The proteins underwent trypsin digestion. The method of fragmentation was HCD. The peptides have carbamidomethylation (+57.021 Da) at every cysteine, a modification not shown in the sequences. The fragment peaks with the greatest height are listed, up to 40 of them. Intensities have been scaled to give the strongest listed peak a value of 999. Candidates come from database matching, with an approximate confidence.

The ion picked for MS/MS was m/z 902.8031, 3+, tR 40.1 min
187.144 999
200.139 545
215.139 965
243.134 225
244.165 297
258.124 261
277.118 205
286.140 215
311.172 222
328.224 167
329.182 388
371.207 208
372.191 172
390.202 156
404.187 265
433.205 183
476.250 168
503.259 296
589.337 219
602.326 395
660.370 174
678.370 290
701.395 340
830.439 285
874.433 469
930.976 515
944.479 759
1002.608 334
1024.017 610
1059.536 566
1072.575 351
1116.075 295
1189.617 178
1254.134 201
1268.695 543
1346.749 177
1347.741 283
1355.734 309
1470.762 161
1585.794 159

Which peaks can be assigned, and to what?
404.187: y3 +NDR, 503.259: y4 +V, 602.326: y5 +V, 701.395: y6 +V, 830.439: y7 +E, 944.479: y8 +N, 1072.575: y9 +K, 1268.695: y11 +PV, 1355.734: y12 +S, 678.370: y12^2, 1470.762: y13 +D, 874.433: y15^2 +YN, 930.976: y16^2 +L, 1024.017: y17^2 +W, 1059.536: y18^2 +A, 1116.075: y19^2 +L, 1189.617: y20^2 +F, 1254.134: y21^2 +E, 200.139: b2 +AK, 329.182: b3 +E, 476.250: b4 +F, 589.337: b5 +L, 660.370: b6 +A, 311.172: b3-18, 258.124: AW internal, 277.118: EF internal, 371.207: LAW internal, 372.191: KNE internal, 390.202: EFL internal

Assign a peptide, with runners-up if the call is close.
AKEFLAWLYNDSPVKNEVVVNDR (99%)

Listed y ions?
y3, y4, y5, y6, y7, y8, y9, y11, y12, y13, y15, y16, y17, y18, y19, y20 and y21.

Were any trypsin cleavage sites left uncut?
2, C-terminal to K2 and K15.

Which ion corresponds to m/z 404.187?
m/z 404.187 = y3; the last 3 residues (NDR), charge 1+.